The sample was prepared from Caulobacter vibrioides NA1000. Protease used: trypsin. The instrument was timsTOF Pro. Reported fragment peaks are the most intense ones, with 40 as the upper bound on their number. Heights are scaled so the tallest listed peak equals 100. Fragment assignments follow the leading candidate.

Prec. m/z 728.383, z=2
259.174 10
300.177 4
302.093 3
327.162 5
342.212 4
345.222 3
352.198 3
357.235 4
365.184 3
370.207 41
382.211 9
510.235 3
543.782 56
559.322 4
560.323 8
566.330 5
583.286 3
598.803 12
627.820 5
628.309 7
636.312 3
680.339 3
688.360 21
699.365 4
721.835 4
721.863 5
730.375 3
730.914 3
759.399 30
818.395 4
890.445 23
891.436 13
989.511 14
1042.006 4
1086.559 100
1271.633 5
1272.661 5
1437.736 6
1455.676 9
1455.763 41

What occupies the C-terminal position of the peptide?
R, arginine.

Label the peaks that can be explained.
a4 = 342.21, y3 = 345.22, b4-H2O = 352.20, b4 = 370.21, y10^2+ = 543.78, y5 = 559.32, b6 = 566.33, y11-H2O^2+ = 598.80, y12-NH3^2+ = 627.82, y12^2+ = 636.31, b7-NH3 = 680.34, y6 = 688.36, y7 = 759.40, y8 = 890.45, y9 = 989.51, y10 = 1086.56, y12 = 1271.63, precursor = 1455.76

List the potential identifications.
ALGQPVMAEVDAVR (99%)

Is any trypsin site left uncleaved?
None.